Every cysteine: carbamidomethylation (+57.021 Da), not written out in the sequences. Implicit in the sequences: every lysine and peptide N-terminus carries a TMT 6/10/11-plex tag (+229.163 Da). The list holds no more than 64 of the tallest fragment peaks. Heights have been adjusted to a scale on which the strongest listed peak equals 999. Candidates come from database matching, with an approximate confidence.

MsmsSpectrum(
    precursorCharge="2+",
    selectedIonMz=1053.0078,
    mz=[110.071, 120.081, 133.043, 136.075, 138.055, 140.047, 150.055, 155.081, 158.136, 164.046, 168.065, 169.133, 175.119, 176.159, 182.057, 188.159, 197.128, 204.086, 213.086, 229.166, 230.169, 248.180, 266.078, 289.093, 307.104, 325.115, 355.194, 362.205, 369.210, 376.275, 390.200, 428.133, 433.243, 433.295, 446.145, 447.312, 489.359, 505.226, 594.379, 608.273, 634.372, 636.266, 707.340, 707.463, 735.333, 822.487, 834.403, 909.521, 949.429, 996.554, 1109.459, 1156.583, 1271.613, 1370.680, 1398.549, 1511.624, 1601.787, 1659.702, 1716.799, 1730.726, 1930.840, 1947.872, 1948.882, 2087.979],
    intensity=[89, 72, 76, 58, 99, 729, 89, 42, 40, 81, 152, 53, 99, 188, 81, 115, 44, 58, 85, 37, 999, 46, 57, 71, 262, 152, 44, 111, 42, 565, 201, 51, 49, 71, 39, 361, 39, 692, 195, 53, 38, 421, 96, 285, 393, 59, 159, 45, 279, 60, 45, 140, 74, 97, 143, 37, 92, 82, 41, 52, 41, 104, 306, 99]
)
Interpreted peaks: 376.275 y1, 447.312 y2, 594.379 y3, 707.463 y4, 822.487 y5, 909.521 y6, 996.554 y7, 1156.583 y8, 1271.613 y9, 1370.680 y10, 390.200 b1, 505.226 b2, 636.266 b3, 735.333 b4, 834.403 b5, 949.429 b6, 1109.459 b7, 1398.549 b10, 1511.624 b11, 362.205 a1, 608.273 a3, 707.340 a4, 120.081 imm. F, 133.043 imm. C(cam), 230.169 intact tag
Sequences that fit:
1. CDMVVDCSSDLFAK, secure, 99%
Molecular formula: C83[13C]8H147N19[15N]2O29S3
Calculated mass: 2104.0045 Da
Mass error: -1.6 ppm
Share of listed intensity explained: 59%
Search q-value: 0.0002
Organism: Nematostella vectensis
Precursor neutral mass: 2104.001 Da
Residues the ladder does not order: none

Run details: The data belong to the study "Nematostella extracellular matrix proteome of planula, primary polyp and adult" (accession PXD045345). This one is from Nematostella vectensis. Sample details: material: decellularized mesoglea (extracellular matrix). Digestion enzyme: trypsin. The instrument in this experiment was Q Exactive.